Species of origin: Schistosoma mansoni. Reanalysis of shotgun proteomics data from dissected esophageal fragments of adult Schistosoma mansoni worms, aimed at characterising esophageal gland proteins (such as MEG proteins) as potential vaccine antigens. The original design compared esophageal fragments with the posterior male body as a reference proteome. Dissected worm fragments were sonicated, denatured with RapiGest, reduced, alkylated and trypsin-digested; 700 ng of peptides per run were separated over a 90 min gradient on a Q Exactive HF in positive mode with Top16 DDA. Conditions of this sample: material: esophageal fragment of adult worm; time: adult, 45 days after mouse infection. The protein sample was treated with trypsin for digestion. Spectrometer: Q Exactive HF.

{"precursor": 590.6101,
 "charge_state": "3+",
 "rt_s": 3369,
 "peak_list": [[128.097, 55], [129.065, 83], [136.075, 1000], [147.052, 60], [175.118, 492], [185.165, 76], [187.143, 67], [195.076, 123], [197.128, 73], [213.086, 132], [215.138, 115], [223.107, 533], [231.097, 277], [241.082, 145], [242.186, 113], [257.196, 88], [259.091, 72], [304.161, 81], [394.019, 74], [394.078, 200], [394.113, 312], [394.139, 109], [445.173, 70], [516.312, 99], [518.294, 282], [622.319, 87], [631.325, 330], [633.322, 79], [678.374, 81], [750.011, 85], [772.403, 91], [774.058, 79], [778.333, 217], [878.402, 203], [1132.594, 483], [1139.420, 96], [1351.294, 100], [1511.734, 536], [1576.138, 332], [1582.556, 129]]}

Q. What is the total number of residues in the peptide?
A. It contains 14 residues.

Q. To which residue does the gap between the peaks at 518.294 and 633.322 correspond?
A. A gap of 115.028 fits aspartate (D), residue mass 115.027.

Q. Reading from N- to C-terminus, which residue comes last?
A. R, that is, arginine.

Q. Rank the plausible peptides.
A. EESYEETIRDLTER (prob. 99%)

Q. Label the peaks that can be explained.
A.
| m/z | ion |
|---|---|
| 136.075 | immonium Y |
| 175.118 | y1+ |
| 187.143 | internal TI-CO |
| 197.128 | internal TI-H2O |
| 215.138 | internal TI |
| 231.097 | a2+ |
| 241.082 | b2-H2O+ |
| 259.091 | b2+ |
| 304.161 | y2+ |
| 518.294 | y4+ |
| 622.319 | y10-H2O++ |
| 631.325 | y10++ |
| 633.322 | y5+ |
| 772.403 | y6-NH3+ |
| 1132.594 | y9+ |
| 1511.734 | y12+ |

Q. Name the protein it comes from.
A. Tropomyosin-1 (P42637), residues 218 to 231 (shared; other genes: 1).